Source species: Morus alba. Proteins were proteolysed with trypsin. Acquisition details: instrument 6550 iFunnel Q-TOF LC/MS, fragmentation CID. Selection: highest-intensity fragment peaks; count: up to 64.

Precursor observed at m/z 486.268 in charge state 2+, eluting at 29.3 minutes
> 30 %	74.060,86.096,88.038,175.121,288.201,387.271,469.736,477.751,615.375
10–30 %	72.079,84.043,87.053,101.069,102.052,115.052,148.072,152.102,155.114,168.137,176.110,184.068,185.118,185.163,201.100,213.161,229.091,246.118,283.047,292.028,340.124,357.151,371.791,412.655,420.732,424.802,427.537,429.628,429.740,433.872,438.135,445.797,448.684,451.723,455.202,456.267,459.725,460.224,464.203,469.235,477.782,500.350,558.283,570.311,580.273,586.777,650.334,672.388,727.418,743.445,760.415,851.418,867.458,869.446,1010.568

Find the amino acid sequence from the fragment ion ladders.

Taking the precursor at m/z 486.268 with its charge of 2+, we get a neutral mass of 970.521 Da.

y series from the C-terminal end, starting value H2O + H+ (19.018):
y1 175.121: +156.103 = R
y2 288.201: +113.080 = L/I
y3 387.271: +99.070 = V
y4 500.350: +113.079 = L/I
y5 615.375: +115.025 = D
y6 743.445: +128.070 = Q
Gap from the last y ion to MH+: 228.08 = a gap that may be M + P, or N + N (this step gives no order)

b series, N-terminal residue first, counted from a proton (1.007):
b2 229.091: +228.084 = a gap that may be M + P, or N + N (this step gives no order)
b3 357.151: +128.060 = Q

Partial sequence: <228.084>QDLVLR. L stands for leucine or isoleucine, which have the same mass.

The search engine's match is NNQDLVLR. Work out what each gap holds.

228.084 = NN (calculated 228.086)
The peptide's calculated mass is 970.520 Da.

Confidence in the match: very strong, 99%
Fragment assignments: D immonium (88.038), precursor-NH3++ (477.751), y1 (175.121), y2 (288.201), y3 (387.271), y5 (615.375), L/I immonium (86.096), y4 (500.350), b2 (229.091), Q immonium (101.069), N immonium (87.053), b3-NH3 (340.124), y6 (743.445), y7-NH3++ (420.732), b3 (357.151), a2 (201.100), Q-NH3 immonium (84.043), V immonium (72.079)